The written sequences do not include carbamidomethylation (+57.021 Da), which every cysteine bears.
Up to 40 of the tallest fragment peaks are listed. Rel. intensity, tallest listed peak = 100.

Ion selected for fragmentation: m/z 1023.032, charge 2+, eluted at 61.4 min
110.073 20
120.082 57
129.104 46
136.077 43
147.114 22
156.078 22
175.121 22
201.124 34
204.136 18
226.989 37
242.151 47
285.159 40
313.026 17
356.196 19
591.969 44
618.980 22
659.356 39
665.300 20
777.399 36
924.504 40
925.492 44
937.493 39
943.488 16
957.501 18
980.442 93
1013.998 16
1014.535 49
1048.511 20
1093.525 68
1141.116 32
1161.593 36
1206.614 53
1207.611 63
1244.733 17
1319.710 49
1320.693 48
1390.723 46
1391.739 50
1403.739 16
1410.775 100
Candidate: LQNGLQ(+0.98)ALLISDLSNMEGK
Confidence: 55%
Close rivals: LQN(+0.98)GLQALLISDLSNMEGK, 20%; LQNGLQALLISDLSNMEGK isolated at M+1, 15%
Ion assignments, taking the likeliest candidate: 980.442 y9, 1093.525 y10, 1207.611 y11 isotope, 1206.614 y11, 1014.535 precursor-NH3(2+), 1319.710 y12, 242.151 b2, 1390.723 y13, 129.104 y1-H2O, 285.159 int. NGL, 147.114 y1, 665.300 y6, 356.196 b3, 204.136 y2, 957.501 y18-H2O(2+)

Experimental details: This one is from Homo sapiens. Proteins were subjected to digestion with trypsin. The spectra were recorded with HCD fragmentation.